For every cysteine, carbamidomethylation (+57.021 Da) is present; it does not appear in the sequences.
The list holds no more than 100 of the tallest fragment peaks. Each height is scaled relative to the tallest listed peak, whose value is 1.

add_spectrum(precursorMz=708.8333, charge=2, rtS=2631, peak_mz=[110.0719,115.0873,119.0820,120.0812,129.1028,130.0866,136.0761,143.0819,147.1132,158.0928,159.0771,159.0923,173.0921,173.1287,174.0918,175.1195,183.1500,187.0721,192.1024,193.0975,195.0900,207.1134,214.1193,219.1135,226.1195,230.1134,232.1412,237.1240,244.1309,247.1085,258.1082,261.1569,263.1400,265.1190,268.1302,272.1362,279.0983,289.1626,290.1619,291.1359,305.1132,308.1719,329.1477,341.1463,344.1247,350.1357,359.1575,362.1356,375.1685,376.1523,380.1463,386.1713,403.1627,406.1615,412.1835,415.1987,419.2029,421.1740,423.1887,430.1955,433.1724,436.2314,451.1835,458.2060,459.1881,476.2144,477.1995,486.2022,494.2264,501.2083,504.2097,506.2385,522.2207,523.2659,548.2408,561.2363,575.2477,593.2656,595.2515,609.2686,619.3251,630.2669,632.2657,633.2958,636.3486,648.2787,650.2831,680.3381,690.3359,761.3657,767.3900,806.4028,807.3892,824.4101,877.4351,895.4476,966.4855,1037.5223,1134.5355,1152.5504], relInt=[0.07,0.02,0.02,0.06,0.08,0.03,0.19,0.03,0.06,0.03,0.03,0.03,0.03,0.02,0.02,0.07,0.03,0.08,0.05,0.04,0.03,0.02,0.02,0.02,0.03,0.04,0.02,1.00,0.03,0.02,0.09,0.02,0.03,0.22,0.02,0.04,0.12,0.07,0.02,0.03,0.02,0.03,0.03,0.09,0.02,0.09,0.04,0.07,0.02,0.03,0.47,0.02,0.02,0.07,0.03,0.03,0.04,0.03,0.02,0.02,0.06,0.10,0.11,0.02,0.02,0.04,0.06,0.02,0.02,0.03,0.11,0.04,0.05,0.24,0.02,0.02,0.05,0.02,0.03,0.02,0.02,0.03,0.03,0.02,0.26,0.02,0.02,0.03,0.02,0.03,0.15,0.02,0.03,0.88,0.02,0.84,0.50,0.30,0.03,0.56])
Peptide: TYDAAAGMLSFGGR
Estimated probability: 99%
Competing matches: none close
Chemical formula: C61H93N17O20S
Precursor mass error: +1.2 ppm
Bond coverage: 12 of 13
Protein's organism: Homo sapiens
Neutral mass: 1415.652 Da
Fragment assignments: 115.0873 [internal AA-CO]; 120.0812 [F immonium]; 136.0761 [Y immonium]; 143.0819 [internal AA]; 158.0928 [y1-NH3]; 159.0771 [internal DA-CO]; 175.1195 [y1]; 187.0721 [internal DA]; 214.1193 [internal AAA]; 232.1412 [y2]; 237.1240 [a2]; 247.1085 [b2-H2O]; 258.1082 [internal DAA]; 265.1190 [b2]; 272.1362 [y3-NH3]; 279.0983 [internal YD]; 289.1626 [y3]; 329.1477 [internal DAAA]; 350.1357 [internal YDA]; 362.1356 [b3-H2O]; 380.1463 [b3]; 419.2029 [y4-NH3]; 421.1740 [internal YDAA]; 423.1887 [a4]; 433.1724 [b4-H2O]; 436.2314 [y4]; 451.1835 [b4]; 494.2264 [a5]; 504.2097 [b5-H2O]; 506.2385 [y5-NH3]; 522.2207 [b5]; 523.2659 [y5]; 575.2477 [b6-H2O]; 619.3251 [y6-NH3]; 632.2657 [b7-H2O]; 636.3486 [y6]; 650.2831 [b7]; 767.3900 [y7]; 806.4028 [y8-H2O]; 807.3892 [y8-NH3]; 824.4101 [y8]; 877.4351 [y9-H2O]; 895.4476 [y9]; 966.4855 [y10]; 1037.5223 [y11]; 1134.5355 [y12-H2O]; 1152.5504 [y12]

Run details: The sample was prepared from Homo sapiens. Fragmented using HCD.